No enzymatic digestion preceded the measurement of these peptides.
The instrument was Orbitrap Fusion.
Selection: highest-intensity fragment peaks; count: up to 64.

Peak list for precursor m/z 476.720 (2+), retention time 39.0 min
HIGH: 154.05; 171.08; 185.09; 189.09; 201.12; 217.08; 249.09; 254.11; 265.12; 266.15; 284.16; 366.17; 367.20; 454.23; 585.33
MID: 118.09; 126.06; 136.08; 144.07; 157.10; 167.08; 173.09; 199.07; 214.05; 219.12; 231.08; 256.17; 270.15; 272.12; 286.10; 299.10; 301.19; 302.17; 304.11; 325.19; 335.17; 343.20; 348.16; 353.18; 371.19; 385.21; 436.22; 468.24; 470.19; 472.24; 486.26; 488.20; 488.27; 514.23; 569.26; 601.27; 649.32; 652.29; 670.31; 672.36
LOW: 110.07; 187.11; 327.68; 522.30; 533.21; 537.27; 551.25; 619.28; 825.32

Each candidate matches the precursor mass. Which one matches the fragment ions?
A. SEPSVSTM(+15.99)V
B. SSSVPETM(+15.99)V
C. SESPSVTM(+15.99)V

C
Match counts for b and y ions: 4 for A, 3 for B and 7 for C.

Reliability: 99%
Annotation:
118.09 y1
189.09 a2
199.07 b2-H2O
201.12 y2-CH4SO
217.08 b2
254.11 int(SPS-H2O)
265.12 y2
266.15 int(PSV-H2O)
272.12 int(SPS)
284.16 int(PSV)
286.10 b3-H2O
302.17 y3-CH4SO
304.11 b3
348.16 y3-H2O
366.17 y3
371.19 int(SPSV)
385.21 int(PSVT)
470.19 b5-H2O
488.20 b5
488.27 y5-CH4SO
569.26 b6-H2O
585.33 y6-CH4SO
649.32 y6
670.31 b7-H2O
672.36 y7-CH4SO